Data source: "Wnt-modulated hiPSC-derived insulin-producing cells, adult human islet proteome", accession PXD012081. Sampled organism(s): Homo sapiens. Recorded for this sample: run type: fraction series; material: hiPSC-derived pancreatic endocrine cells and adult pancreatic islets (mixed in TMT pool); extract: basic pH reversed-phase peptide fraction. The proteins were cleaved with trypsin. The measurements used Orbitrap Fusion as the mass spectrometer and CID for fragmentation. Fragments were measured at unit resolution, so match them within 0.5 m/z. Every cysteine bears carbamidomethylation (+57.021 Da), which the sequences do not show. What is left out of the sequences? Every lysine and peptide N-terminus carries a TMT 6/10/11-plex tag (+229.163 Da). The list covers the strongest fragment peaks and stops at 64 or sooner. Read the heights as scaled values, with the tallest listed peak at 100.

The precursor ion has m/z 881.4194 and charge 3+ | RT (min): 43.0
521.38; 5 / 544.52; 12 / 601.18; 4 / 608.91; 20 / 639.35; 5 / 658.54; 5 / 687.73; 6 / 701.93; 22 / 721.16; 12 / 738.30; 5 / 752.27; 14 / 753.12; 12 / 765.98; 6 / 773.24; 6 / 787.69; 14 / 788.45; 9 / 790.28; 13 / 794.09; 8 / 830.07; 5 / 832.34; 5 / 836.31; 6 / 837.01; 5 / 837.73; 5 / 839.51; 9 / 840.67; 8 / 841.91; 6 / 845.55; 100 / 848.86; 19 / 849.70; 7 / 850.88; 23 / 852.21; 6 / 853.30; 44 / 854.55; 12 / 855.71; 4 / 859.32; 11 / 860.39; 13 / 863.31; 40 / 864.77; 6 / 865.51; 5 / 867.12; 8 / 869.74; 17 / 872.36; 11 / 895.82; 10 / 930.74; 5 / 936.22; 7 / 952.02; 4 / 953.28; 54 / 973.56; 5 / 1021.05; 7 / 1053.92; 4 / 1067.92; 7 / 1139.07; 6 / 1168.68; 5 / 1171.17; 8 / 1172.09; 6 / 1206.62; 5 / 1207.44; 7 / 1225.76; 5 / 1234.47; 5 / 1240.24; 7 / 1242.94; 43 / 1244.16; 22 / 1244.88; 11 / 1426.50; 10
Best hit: AGNEKEEGETADTVGCCSLR[Deamidated] - 35%
Annotation: 845.55 = b12^2 | 953.28 = y8 | 701.93 = b9^2 | 608.91 = b7^2 | 787.69 = b11^2 | 752.27 = b10^2 | 544.52 = b6^2 | 1426.50 = y13 | 895.82 = b13^2 | 852.21 = y7 | 601.18 = b4 | 1053.92 = b16^2